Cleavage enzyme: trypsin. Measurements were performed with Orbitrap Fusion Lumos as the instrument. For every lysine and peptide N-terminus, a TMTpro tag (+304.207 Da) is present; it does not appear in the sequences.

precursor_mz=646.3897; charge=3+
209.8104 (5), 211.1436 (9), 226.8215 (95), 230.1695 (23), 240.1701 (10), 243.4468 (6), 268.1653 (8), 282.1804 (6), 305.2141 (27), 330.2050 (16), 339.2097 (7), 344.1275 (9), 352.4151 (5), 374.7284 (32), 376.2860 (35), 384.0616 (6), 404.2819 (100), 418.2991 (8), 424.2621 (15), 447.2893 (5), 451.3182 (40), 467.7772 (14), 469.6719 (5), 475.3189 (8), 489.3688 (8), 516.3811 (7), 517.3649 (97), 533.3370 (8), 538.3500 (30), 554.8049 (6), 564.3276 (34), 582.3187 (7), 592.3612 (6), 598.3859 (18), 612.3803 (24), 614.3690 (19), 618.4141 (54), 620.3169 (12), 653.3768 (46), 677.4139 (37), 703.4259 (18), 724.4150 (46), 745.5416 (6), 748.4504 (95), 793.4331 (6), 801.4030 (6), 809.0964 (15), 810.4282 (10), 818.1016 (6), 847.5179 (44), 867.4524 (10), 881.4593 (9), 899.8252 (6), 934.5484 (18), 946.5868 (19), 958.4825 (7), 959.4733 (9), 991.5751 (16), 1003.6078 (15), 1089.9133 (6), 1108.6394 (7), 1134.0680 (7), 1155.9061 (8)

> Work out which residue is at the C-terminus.
Lysine, symbol K.

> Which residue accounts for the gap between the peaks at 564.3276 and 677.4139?
The gap comes to 113.0863. The residue that fits is leucine or isoleucine (L/I), residue mass 113.0841.

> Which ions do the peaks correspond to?
* 268.1653 = GPL internal
* 282.1804 = PLA internal
* 305.2141 = cleaved tag
* 451.3182 = y1
* 467.7772 = y6^2
* 538.3500 = y2
* 564.3276 = b3
* 653.3768 = y3
* 677.4139 = b4
* 724.4150 = y4
* 748.4504 = b5
* 847.5179 = b6
* 934.5484 = y6
* 946.5868 = b7
* 991.5751 = y7
* 1003.6078 = b8

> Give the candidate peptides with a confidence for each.
SATIAVVGPLADSK
Probability: 0.99
Could also be: none close

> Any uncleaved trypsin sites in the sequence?
None present.

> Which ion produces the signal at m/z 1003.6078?
Identity of m/z 1003.6078: b8 - the first 8 residues (SATIAVVG), charge 1+.

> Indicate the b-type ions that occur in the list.
b3, b4, b5, b6, b7 and b8.

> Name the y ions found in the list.
y1, y2, y3, y4, y6 and y7.